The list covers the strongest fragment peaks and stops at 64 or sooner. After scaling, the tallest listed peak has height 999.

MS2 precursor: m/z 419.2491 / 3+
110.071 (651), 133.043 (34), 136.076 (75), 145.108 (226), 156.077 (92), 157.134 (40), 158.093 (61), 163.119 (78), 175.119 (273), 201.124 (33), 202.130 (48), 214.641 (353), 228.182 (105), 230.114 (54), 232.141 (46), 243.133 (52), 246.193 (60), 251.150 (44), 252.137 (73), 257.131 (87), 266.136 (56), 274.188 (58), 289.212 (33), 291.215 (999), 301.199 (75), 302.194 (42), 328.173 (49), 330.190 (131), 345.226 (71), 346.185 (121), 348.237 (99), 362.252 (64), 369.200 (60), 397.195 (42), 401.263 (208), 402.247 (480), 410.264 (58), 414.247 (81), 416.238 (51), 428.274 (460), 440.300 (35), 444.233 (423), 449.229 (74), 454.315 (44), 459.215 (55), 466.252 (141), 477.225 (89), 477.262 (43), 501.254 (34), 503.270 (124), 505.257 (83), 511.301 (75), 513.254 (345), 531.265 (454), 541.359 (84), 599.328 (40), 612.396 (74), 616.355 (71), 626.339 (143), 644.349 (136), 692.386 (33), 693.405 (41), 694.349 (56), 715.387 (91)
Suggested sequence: [iTRAQ4plex]-GQNSLALHK[iTRAQ4plex] - very high
Theoretical neutral mass: 1254.7288 Da
Bonds covered: 8 of 8
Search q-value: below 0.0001
Measured neutral mass: 1254.725 Da
Order not fixed by the main ion series: none
Fragment matches:
immonium H	110.071
cleaved tag	145.108
int SL	201.124
b1	202.130
y2++	214.641
int LH	251.150
y1-NH3	274.188
y1	291.215
a2	302.194
b2	330.190
y2-H2O	410.264
a3	416.238
y2	428.274
b3	444.233
a4	503.270
b4-H2O	513.254
b4	531.265
y3	541.359
y4	612.396
a5	616.355
b5-H2O	626.339
b5	644.349
b6	715.387

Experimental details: In terms of species, the sample is from Mus musculus. Recorded for this sample: material: sperm; itraq mix: Cmtm4 knockout and wild type. enzyme=trypsin. Acquisition was done on Q Exactive.